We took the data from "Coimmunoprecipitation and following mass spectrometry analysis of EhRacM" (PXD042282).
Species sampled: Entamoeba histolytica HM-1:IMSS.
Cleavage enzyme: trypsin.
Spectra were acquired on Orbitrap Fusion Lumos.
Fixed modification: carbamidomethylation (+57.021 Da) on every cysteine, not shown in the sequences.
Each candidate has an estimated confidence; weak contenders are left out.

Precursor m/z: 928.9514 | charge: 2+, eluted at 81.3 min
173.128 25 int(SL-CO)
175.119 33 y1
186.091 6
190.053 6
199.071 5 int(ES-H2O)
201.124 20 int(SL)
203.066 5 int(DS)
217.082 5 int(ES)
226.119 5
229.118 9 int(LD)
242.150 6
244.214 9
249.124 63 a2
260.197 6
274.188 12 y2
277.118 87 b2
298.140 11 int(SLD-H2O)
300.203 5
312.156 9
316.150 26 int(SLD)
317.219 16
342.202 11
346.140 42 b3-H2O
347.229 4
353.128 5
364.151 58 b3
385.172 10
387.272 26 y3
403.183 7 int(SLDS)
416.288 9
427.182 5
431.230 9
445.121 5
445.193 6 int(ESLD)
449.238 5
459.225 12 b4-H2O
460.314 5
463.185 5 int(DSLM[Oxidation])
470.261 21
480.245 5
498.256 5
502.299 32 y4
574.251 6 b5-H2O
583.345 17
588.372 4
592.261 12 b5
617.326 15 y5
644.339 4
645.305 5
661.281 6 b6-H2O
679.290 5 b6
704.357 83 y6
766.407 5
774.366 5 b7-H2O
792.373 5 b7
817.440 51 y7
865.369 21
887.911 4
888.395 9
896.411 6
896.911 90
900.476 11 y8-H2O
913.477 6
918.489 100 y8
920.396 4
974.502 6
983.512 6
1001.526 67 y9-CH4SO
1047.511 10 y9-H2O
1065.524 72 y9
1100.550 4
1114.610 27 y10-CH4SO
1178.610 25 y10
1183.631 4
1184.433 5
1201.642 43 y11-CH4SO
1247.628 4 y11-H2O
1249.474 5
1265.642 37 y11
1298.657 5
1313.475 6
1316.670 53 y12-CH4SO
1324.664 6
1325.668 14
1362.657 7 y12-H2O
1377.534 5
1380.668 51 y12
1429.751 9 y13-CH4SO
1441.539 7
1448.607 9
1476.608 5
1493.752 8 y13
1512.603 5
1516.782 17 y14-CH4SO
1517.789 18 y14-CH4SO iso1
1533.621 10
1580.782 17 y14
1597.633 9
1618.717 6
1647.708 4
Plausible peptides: {"FESLDSLM[Oxidation]TLSDDLVR": "secure"}
Theoretical neutral mass: 1855.8873 Da
Bonds covered: 14 of 15
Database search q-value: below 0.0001
Protein match: V-type proton ATPase subunit C (EHI_092600, C4LV20)
Protein positions: 48-63
Organism: Entamoeba histolytica
Observed mass: 1855.888 Da